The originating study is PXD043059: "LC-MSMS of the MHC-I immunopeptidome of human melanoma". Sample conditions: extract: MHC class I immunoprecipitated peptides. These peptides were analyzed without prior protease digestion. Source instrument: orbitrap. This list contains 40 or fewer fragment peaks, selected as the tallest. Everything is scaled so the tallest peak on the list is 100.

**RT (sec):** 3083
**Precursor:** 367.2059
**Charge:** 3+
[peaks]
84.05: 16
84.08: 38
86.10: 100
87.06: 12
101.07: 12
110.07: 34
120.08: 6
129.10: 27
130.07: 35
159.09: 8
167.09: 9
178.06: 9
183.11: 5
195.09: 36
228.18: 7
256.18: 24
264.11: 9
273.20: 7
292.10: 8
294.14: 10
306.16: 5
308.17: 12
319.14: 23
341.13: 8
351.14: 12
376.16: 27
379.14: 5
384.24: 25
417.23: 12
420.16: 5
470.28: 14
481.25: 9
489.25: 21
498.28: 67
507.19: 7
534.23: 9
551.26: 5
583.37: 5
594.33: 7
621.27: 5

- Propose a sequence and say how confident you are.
  RVQNLLGHY (confidence 99%)

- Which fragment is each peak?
  y2 (319.14), y3 (376.16), y4 (489.25), b2 (256.18), b3 (384.24), b4 (498.28), b4-NH3 (481.25), b5-NH3 (594.33), a2 (228.18), a4 (470.28), GH-CO internal (167.09), GH internal (195.09), LGH internal (308.17), immonium Q-NH3 (84.05), immonium L/I (86.10), immonium N (87.06), immonium Q (101.07), immonium H (110.07)

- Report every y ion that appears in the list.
  y2, y3 and y4.

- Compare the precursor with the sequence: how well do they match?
  Theoretical m/z = 367.2051, thus error = +2.2 ppm.

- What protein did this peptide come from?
  tRNA (34-2'-O)-methyltransferase regulator WDR6 (WDR6, Q9NNW5), residues 55 to 63.